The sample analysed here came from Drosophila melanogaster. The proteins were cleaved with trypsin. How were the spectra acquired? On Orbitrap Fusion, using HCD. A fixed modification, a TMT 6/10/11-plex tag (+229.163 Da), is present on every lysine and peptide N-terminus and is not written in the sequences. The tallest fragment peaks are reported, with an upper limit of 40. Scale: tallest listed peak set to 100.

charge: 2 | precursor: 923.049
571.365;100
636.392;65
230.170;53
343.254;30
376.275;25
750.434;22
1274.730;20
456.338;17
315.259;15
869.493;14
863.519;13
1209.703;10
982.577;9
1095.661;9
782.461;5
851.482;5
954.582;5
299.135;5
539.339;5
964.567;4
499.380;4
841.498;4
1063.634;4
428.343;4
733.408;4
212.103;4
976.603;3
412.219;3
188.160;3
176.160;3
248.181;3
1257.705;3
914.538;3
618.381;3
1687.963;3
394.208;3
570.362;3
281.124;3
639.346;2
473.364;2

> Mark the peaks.
571.365 -> b_3; 636.392 -> y_3; 230.170 -> whole tag; 343.254 -> b_1; 376.275 -> y_1; 750.434 -> y_4; 1274.730 -> y_9; 456.338 -> b_2; 315.259 -> a_1; 869.493 -> b_6; 863.519 -> y_5; 1209.703 -> b_9; 982.577 -> b_7; 1095.661 -> b_8; 782.461 -> b_5; 851.482 -> b_6-H2O; 954.582 -> a_7; 299.135 -> int PNS; 539.339 -> y_2; 964.567 -> b_7-H2O; 841.498 -> a_6; 1063.634 -> y_7; 428.343 -> a_2; 733.408 -> y_4-NH3; 212.103 -> int PN; 976.603 -> y_6; 412.219 -> int PNSI; 1257.705 -> y_9-NH3; 914.538 -> prec-NH3++; 618.381 -> y_3-H2O; 281.124 -> int PNS-H2O; 639.346 -> int PNSILN

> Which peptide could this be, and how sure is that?
LLDPNSILNPYK, probability 0.99